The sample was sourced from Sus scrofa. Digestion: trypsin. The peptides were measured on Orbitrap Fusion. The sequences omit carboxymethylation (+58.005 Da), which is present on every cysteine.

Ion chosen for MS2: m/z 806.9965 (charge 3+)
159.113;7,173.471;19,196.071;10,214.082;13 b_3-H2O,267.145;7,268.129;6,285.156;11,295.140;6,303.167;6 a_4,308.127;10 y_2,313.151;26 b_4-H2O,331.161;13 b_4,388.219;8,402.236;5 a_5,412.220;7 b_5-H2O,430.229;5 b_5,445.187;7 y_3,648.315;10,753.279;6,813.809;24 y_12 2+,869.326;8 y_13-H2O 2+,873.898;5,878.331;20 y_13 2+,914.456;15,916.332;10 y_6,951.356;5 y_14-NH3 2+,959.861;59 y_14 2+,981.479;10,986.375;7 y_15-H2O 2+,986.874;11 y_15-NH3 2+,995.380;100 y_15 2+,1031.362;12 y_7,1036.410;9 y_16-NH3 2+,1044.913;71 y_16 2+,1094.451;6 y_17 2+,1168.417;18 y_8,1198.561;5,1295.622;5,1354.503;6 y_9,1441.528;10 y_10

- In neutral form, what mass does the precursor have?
  2417.968 Da, found by subtracting 1.00728 from the m/z and multiplying the difference by 3.

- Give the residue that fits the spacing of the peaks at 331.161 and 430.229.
  The match is valine (V): gap 99.068, residue mass 99.068.

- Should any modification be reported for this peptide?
  No.

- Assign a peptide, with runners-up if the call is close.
  1. GSSVVAYEGQSWHDYCFHCK [0.99]

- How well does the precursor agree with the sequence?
  Taking 806.9967 as the calculated m/z, the error equals -0.2 ppm.